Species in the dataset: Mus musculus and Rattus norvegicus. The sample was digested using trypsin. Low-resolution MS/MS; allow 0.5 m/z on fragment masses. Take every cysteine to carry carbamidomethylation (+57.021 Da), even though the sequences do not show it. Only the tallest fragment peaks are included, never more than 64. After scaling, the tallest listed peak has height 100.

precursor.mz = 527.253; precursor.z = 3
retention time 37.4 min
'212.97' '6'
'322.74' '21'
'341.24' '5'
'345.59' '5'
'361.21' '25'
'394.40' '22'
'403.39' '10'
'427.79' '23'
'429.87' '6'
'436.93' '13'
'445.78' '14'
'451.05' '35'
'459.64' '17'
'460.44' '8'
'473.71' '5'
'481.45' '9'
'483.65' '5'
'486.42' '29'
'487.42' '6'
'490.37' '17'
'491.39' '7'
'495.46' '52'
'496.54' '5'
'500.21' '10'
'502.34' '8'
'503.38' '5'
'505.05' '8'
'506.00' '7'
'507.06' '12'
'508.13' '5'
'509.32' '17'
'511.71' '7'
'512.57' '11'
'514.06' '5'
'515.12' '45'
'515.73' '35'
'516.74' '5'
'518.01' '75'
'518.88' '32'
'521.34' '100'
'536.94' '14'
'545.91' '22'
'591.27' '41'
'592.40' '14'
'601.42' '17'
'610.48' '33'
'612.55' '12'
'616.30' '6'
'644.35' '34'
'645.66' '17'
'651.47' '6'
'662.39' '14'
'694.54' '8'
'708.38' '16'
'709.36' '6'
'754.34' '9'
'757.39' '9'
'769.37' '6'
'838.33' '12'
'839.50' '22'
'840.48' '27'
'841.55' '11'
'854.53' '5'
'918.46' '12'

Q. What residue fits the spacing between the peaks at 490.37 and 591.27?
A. The spacing comes out at 100.90. That corresponds to threonine (T), residue mass 101.05.

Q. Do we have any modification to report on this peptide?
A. No, nothing to report.

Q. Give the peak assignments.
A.
| m/z | ion |
|---|---|
| 361.21 | y3 |
| 394.40 | b9-H2O^2+ |
| 403.39 | b9^2+ |
| 436.93 | y8^2+ |
| 451.05 | b10-H2O^2+ |
| 459.64 | b10^2+ |
| 486.42 | b11-H2O^2+ |
| 490.37 | y4 |
| 491.39 | y4 isotope |
| 495.46 | b11^2+ |
| 515.73 | y10^2+ |
| 521.34 | parent-H2O^3+ |
| 536.94 | b12-H2O^2+ |
| 545.91 | b12^2+ |
| 591.27 | y5 |
| 592.40 | y5 isotope |
| 601.42 | b13-H2O^2+ |
| 610.48 | b13^2+ |
| 651.47 | b7 |
| 662.39 | y6 |
| 694.54 | b15-H2O^2+ |
| 708.38 | b8 |
| 709.36 | b8 isotope |
| 757.39 | y7-H2O |
| 854.53 | y8-H2O |
| 918.46 | b10 |

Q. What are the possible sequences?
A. GGSHPNTGPLATEADR [very high]

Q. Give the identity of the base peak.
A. m/z 521.34: parent-H2O^3+, the whole peptide after loss of water.

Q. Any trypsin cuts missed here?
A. There are none.

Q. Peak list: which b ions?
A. b7, b8, b9, b10, b11, b12 and b13.

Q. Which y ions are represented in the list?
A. y3, y4, y5, y6, y8 and y10.